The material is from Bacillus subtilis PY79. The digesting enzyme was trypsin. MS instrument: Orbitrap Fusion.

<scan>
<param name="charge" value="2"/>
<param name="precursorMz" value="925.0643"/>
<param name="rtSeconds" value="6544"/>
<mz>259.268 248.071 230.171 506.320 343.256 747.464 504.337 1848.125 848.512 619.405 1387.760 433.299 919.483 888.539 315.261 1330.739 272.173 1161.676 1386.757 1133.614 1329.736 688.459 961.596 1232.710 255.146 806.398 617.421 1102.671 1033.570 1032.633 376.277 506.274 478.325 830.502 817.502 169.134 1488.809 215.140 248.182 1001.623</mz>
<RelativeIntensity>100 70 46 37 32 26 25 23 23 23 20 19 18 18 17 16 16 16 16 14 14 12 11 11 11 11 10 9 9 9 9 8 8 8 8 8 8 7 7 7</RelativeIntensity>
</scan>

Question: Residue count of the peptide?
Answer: Length: 13 residues.

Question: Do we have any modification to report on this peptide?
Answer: Yep: a TMT 6/10/11-plex tag on the N-terminus and a TMT 6/10/11-plex tag on K13.

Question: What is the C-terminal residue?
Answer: Lysine, i.e. K.

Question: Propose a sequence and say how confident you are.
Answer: (+229.16)-LYLQTIAEAIAGK(+229.16) - 99%

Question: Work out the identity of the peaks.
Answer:
y1: 376.277
y2: 433.299
y3: 504.337
y4: 617.421
y5: 688.459
y6: 817.502
y7: 888.539
y8: 1001.623
y9: 1102.671
b1: 343.256
b2: 506.320
b3: 619.405
b4: 747.464
b5: 848.512
b6: 961.596
b7: 1032.633
b8: 1161.676
b9: 1232.710
b5-H2O: 830.502
a1: 315.261
a2: 478.325
internal TI: 215.140
tag ion: 230.171